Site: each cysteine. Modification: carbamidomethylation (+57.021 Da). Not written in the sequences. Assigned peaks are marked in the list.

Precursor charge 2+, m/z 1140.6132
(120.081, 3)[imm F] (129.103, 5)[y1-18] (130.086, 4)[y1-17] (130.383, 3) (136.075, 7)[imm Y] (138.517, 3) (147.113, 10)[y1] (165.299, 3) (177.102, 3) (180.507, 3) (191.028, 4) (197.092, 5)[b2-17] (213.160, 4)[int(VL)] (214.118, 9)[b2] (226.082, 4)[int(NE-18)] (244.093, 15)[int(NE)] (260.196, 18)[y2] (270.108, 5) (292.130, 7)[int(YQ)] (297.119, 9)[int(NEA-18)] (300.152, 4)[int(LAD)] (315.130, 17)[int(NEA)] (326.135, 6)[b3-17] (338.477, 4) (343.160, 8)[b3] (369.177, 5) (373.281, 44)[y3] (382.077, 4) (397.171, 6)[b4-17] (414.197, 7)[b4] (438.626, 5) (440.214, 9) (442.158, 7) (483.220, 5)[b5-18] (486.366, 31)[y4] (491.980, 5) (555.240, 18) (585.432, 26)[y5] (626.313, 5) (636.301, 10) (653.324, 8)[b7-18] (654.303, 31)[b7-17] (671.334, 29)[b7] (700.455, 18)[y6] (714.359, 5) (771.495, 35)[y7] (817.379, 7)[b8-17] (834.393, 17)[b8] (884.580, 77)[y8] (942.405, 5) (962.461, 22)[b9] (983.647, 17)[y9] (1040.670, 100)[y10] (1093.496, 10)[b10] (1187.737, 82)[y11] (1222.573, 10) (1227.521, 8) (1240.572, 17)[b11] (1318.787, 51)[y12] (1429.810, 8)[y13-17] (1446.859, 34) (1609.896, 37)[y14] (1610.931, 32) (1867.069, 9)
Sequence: VNEASGLYQMFGVLADVILLK
How sure: strong, 90%
Molecular formula: C105H170N24O30S; Monoisotopic mass: 2279.2235 Da; Mass error: -5.1 ppm; Cleavages seen: 17 of 20; From protein: FAD-dependent oxidoreductase domain-containing protein 2 (FOXRED2, Q8IWF2); Residues: 440-460; Protein's organism: Homo sapiens

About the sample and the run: The sample was prepared from Homo sapiens. Peptides were produced with trypsin as the protease. MS2 fragmentation method: HCD.